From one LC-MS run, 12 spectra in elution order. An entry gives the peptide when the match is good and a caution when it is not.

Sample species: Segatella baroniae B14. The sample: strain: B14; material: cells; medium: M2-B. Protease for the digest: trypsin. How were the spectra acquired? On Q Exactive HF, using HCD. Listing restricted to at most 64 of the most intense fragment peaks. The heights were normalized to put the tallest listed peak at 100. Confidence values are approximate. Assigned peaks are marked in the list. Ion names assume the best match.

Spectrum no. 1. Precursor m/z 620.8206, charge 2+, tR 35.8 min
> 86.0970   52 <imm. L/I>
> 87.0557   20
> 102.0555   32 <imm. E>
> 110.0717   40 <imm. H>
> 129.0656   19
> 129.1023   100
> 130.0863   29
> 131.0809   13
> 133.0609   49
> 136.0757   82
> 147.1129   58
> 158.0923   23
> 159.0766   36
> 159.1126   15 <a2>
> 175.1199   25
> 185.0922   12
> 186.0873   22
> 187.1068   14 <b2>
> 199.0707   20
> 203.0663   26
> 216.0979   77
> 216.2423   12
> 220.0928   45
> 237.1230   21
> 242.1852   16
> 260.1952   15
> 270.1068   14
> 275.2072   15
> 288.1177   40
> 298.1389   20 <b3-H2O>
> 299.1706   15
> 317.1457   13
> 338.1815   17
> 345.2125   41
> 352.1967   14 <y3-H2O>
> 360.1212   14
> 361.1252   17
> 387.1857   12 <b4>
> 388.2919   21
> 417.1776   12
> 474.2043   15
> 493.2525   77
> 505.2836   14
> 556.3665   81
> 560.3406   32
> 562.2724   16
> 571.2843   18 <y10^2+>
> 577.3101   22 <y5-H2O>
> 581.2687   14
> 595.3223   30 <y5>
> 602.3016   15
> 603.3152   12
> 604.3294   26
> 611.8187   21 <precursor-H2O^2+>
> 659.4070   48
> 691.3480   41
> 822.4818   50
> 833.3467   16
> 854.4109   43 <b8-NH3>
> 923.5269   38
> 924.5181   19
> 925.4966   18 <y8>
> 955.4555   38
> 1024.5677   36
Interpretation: VSEAMKPQHTL
Match confidence: moderate, 70%
Not ruled out: none of these (very low, 30%)

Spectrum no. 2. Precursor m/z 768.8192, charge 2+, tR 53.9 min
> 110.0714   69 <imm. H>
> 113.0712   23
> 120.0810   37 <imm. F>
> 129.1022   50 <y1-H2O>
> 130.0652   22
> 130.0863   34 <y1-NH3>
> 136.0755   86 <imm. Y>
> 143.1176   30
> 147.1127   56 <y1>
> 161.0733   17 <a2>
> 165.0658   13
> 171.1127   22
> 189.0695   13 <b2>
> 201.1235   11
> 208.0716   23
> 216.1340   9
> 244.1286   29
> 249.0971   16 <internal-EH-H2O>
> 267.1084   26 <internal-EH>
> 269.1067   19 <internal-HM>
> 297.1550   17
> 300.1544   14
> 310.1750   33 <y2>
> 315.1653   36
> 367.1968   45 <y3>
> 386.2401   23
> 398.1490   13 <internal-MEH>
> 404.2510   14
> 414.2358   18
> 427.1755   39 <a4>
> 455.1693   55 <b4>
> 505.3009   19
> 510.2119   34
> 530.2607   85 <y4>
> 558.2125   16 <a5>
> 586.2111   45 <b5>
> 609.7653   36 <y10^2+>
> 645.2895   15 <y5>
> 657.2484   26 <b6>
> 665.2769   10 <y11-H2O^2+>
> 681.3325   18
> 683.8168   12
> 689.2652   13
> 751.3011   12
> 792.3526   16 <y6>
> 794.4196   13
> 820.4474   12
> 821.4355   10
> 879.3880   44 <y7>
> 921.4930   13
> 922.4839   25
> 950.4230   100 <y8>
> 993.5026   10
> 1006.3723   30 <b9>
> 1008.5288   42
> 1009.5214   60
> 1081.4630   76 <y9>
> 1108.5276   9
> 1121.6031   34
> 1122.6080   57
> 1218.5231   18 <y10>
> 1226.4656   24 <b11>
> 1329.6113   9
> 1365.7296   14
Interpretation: GMEHMASFDYGYK at M+1
Match confidence: very high, 99%
Modified residues: none; Elemental formula: C68H94N16O21S2; Theoretical neutral mass: 1534.6221 Da

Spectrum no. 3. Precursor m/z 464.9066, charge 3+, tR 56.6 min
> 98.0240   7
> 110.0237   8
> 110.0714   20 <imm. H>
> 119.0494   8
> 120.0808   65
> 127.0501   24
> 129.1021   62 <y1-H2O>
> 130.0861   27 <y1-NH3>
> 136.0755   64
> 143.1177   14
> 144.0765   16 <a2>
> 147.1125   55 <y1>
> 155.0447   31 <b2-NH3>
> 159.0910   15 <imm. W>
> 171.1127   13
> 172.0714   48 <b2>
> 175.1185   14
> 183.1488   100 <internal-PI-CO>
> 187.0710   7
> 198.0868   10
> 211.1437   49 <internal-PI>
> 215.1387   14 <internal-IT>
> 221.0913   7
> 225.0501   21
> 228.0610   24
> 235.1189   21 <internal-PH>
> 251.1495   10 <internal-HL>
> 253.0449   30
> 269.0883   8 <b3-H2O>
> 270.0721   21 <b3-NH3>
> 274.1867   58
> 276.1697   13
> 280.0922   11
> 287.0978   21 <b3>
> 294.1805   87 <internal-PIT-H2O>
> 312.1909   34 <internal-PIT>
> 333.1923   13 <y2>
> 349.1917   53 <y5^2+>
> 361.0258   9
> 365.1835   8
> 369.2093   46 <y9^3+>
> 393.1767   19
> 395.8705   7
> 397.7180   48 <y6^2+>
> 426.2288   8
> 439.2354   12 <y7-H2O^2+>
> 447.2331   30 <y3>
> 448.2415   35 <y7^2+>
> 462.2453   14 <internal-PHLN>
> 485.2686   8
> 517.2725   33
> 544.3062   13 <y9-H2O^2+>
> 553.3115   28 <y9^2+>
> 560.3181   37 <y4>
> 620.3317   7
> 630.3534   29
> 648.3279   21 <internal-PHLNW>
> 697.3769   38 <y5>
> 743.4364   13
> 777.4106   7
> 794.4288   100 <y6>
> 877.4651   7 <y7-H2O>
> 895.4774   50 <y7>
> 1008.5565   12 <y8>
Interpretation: NGDPITPHLNWK at M+1
Match confidence: very high, 99%
Modified residues: none; Elemental formula: C63H94N18O18; Theoretical neutral mass: 1390.6993 Da

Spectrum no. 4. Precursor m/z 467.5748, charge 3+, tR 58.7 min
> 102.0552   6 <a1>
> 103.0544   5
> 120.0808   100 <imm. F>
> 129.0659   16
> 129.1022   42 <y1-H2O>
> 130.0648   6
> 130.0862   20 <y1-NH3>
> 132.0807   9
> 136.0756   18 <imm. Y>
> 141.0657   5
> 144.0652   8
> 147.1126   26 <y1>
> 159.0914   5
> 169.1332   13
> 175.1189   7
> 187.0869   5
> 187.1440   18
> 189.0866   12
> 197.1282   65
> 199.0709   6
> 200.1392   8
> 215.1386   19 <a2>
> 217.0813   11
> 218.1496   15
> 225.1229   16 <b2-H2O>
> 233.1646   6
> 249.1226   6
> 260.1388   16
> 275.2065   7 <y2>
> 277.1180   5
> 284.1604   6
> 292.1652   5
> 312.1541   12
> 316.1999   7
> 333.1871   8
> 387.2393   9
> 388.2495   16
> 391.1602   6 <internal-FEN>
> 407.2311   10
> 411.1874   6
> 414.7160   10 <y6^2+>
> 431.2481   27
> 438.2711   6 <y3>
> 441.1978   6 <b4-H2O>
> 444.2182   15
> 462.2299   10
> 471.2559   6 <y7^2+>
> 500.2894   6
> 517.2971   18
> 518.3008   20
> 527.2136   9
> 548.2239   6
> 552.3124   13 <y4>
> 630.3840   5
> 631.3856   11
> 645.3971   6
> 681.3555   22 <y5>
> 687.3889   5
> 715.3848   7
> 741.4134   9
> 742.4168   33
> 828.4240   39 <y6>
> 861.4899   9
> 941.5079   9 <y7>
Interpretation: ELDTLFENYKK at M+1
Match confidence: very high, 99%
Modified residues: none; Elemental formula: C64H98N14O21; Theoretical neutral mass: 1398.7031 Da

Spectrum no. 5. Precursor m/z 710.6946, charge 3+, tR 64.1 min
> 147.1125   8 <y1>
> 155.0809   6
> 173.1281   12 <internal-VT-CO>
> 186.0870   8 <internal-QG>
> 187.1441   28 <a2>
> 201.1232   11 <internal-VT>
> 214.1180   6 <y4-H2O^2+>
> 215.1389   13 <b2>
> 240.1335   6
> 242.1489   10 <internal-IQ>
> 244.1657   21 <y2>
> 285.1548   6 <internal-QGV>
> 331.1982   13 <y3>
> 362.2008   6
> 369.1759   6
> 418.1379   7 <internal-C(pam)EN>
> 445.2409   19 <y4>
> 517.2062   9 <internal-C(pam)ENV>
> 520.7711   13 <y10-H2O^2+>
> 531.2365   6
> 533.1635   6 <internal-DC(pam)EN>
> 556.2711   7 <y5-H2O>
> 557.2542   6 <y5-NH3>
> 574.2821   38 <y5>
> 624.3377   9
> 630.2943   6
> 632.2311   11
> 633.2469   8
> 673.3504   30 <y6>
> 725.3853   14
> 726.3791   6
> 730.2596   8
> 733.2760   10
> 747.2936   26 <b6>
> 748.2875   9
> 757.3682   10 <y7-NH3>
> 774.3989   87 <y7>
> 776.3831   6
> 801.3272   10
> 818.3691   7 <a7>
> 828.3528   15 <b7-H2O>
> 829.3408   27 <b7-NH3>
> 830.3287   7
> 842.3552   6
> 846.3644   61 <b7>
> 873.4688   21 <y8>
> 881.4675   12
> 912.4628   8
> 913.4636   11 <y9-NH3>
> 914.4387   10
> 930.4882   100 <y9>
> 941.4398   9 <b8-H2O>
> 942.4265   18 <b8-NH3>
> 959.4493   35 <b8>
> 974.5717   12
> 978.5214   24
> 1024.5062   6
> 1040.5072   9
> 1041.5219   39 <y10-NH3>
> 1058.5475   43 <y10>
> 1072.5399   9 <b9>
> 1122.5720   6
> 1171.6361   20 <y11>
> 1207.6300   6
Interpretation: LTDC(pam)ENVLIQGVTVENSPK
Match confidence: moderate, 70%
Not ruled out: none of these (very low, 30%)

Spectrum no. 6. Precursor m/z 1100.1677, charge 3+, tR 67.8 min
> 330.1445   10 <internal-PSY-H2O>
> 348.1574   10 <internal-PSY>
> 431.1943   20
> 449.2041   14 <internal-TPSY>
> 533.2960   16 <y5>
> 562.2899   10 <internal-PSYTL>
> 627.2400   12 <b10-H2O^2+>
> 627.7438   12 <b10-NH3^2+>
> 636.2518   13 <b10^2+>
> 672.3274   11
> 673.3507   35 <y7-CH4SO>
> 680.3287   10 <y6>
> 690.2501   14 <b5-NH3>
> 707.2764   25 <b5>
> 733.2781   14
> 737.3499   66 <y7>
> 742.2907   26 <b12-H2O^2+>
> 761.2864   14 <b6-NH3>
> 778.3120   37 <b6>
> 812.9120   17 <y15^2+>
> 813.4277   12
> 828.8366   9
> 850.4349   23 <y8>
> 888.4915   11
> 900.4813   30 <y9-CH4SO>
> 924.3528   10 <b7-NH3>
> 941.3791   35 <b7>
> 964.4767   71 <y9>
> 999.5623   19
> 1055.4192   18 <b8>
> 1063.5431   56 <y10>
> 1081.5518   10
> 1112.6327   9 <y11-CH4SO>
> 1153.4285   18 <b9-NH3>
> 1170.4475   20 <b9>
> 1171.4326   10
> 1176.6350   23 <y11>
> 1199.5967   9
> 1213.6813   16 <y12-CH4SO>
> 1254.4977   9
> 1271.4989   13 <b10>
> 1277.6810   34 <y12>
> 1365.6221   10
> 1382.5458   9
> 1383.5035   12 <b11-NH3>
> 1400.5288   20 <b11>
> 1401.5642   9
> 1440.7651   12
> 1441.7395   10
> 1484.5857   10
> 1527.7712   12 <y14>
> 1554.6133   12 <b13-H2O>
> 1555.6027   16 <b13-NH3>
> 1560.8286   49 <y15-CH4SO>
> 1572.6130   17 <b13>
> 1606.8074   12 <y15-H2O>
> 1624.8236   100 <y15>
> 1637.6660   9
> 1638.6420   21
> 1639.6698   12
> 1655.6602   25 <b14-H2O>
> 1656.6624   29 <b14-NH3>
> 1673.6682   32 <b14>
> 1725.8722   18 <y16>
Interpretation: QDHYYAYNDTETATPSYTLVNIGM(ox)GTDLK at M+1
Match confidence: very high, 99%
Modified residues: oxidation on M24; Elemental formula: C144H213N35O52S; Theoretical neutral mass: 3296.4820 Da

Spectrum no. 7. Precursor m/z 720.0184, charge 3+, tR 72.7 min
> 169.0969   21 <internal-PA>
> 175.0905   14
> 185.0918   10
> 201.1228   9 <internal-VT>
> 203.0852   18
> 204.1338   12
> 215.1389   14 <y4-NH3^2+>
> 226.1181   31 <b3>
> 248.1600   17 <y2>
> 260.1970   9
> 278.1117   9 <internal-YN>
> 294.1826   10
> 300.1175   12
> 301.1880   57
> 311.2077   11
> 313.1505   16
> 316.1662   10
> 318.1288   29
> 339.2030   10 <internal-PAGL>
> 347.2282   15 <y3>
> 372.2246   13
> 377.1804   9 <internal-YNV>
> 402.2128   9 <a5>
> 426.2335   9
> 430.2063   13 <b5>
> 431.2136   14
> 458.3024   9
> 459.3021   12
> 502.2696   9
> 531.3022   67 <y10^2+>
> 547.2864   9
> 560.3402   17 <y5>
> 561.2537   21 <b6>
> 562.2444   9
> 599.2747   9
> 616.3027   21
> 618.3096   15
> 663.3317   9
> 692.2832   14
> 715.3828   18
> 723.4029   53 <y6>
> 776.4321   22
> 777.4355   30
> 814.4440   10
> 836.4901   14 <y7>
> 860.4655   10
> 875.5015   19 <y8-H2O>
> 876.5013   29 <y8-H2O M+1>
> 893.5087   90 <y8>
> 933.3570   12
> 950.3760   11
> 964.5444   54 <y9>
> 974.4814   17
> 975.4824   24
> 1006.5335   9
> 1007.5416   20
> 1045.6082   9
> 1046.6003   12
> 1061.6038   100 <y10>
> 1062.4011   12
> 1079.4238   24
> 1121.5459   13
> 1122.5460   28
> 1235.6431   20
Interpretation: GPAGFMM(ox)SNGEPAGLYNVVTK at M+2
Match confidence: moderate, 65%
Not ruled out: GPAGFMM(ox)SN(deam)GEPAGLYNVVTK at M+1 (very low, 15%); GPAGFM(ox)MSNGEPAGLYNVVTK at M+2 (very low, 10%)

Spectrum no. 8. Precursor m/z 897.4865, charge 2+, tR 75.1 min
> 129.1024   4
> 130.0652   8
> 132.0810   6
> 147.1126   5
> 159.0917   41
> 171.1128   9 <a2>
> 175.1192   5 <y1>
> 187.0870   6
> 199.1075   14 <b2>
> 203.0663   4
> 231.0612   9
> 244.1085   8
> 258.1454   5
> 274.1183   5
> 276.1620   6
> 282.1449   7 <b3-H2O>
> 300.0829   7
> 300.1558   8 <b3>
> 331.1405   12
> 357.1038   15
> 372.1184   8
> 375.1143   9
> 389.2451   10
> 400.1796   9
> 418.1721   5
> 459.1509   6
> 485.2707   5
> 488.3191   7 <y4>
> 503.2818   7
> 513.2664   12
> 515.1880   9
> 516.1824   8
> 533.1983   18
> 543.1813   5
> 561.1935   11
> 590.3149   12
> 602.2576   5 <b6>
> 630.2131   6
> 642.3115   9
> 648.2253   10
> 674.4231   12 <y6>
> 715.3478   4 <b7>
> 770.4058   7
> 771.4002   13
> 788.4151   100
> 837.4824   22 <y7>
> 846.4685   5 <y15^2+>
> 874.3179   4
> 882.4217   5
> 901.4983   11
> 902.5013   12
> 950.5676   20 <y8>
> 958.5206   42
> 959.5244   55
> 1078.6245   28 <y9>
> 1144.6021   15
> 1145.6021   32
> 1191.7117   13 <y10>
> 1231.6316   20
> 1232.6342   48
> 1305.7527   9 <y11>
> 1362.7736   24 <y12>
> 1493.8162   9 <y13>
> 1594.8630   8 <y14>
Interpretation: TPTMGNLQLYSVVITR at M+1
Match confidence: very high, 99%
Modified residues: none; Elemental formula: C79H133N21O24S; Theoretical neutral mass: 1791.9553 Da

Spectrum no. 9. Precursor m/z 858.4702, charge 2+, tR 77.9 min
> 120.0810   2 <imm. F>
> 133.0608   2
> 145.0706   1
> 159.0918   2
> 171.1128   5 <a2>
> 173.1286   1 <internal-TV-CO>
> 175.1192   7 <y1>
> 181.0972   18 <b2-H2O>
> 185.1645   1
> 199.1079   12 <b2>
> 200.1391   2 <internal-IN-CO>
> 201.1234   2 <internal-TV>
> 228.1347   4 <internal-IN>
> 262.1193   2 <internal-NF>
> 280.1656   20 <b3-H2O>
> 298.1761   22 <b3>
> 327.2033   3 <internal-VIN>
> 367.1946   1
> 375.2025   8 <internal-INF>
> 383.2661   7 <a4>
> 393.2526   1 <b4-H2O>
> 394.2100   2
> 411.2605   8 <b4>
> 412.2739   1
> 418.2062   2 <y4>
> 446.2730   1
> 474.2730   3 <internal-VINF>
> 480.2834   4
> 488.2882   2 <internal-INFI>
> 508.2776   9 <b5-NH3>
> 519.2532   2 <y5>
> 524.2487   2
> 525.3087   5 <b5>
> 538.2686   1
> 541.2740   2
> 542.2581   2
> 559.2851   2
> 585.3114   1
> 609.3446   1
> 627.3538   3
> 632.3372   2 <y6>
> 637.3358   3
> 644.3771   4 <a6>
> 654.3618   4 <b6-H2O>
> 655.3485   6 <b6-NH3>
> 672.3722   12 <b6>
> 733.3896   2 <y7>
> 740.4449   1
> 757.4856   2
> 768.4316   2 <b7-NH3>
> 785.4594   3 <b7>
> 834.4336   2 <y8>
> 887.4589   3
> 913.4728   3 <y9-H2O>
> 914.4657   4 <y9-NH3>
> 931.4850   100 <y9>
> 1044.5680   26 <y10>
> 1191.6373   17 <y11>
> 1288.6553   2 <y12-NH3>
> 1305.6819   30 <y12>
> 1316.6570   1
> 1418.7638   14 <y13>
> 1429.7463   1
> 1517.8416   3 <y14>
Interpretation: PTVINFIPTTLTAGDR
Match confidence: very high, 99%
Modified residues: none; Elemental formula: C77H126N20O24; Theoretical neutral mass: 1714.9254 Da

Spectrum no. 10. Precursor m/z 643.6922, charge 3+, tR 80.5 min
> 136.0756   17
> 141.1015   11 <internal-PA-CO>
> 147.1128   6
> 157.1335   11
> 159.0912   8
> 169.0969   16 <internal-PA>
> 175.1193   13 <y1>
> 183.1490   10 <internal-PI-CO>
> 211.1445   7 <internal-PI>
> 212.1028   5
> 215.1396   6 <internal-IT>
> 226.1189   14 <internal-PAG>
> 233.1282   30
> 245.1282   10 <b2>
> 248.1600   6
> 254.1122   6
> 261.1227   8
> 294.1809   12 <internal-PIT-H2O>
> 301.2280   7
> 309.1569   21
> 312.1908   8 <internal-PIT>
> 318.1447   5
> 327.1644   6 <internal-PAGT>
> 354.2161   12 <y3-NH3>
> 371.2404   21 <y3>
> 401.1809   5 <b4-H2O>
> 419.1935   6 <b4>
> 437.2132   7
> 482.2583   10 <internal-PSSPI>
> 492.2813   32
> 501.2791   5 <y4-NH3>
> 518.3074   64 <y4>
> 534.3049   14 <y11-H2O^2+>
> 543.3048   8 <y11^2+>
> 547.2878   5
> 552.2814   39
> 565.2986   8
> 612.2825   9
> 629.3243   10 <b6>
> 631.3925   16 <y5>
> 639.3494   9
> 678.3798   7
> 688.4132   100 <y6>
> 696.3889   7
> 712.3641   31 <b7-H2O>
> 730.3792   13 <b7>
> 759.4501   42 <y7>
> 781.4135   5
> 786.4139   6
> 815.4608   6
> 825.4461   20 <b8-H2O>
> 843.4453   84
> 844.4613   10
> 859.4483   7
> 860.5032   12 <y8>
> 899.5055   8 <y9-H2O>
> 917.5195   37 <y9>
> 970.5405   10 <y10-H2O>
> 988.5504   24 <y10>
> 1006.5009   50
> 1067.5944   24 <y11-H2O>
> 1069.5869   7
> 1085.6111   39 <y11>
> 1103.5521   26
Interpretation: FPSSPITIPAGTAGIFPVR at M+1
Match confidence: very high, 99%
Modified residues: none; Elemental formula: C91H142N22O24; Theoretical neutral mass: 1927.0567 Da

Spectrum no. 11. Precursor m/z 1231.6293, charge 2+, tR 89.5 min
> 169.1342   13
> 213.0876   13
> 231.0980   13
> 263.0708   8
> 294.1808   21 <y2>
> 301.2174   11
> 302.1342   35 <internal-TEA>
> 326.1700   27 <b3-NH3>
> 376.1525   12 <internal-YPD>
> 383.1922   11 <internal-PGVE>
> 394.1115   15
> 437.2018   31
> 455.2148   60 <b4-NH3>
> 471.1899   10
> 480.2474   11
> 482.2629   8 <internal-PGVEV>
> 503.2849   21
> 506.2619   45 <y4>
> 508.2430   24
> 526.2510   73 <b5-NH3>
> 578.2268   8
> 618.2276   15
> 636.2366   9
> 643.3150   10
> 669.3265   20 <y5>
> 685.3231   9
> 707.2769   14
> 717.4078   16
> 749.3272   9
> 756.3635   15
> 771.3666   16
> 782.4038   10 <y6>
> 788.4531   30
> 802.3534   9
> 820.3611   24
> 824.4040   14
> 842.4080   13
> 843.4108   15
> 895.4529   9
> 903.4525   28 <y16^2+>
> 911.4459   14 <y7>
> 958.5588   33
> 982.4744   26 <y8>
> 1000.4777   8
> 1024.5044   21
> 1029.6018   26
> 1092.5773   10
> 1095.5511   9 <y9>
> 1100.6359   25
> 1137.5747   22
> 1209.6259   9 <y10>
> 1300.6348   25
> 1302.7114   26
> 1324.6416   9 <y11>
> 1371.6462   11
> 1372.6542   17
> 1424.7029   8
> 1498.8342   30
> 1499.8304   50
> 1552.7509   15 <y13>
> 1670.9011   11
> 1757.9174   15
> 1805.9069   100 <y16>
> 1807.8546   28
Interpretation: QLTEAIPGVEVDNLAELYPDFK at M+1
Match confidence: low, 55%
Not ruled out: Q(deam)LTEAIPGVEVDNLAELYPDFK (low, 40%)
Deamidation and a 13C precursor both add about 1 Da.

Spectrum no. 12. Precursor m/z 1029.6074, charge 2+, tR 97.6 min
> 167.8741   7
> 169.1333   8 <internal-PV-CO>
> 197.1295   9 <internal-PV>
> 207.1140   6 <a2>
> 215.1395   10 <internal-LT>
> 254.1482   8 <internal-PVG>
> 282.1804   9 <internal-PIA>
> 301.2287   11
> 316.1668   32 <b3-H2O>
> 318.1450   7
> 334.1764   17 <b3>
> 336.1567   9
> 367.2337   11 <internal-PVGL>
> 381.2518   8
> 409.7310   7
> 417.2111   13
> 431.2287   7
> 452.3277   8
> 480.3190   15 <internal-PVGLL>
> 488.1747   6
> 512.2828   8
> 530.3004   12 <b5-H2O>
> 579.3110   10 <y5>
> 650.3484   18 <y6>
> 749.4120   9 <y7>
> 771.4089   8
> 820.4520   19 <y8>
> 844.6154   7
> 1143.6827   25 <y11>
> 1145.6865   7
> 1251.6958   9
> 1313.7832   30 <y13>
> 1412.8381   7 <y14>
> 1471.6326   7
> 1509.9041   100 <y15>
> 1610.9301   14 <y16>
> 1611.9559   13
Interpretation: FSVLTPVGLLPIAVAGFDIK at M+1
Match confidence: very high, 99%
Modified residues: none; Elemental formula: C100H161N21O25; Theoretical neutral mass: 2056.1972 Da